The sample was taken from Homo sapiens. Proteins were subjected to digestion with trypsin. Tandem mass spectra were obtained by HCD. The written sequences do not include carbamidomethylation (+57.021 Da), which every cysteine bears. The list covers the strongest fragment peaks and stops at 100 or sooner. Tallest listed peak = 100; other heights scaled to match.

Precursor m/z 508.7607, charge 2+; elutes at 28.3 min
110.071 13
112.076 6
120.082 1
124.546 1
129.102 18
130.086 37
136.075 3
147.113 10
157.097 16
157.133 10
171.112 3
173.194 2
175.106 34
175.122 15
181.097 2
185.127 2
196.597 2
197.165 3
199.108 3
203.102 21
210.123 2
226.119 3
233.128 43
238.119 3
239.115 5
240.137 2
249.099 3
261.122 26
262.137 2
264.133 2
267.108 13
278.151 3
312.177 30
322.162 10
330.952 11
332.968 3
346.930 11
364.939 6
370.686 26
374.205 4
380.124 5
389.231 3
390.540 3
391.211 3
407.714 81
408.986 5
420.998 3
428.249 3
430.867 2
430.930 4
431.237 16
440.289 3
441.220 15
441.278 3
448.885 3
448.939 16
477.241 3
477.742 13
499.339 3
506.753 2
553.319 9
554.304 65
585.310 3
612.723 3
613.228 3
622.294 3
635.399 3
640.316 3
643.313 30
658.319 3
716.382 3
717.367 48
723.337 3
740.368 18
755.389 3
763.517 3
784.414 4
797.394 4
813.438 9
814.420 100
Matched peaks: imm H at 110.071, imm Y at 136.075, int TP-CO at 171.112, a2+ at 175.106, int TP-H2O at 181.097, int TP at 199.108, b2+ at 203.102, int PY-CO at 233.128, int Q(deam)H-CO at 239.115, int PY at 261.122, int Q(deam)H at 267.108, y2+ at 312.177, int PYL at 374.205, y6++ at 407.714, y3+ at 441.220, y4+ at 554.304, y5+ at 717.367, y6-NH3+ at 797.394, y6+ at 814.420
Peptide candidates: {"TTPYLQ(deam)HR": "very strong, 99%"}
Mods: deamidation on Q6 | Monoisotopic mass: 1015.5087 Da | Error: -1.8 ppm | Cleavages seen: 5 of 7 | From protein: NCK-interacting protein with SH3 domain (NCKIPSD, Q9NZQ3) | Organism: Homo sapiens | Precursor neutral mass: 1015.507 Da | Residues whose order the peaks leave open: H7-R8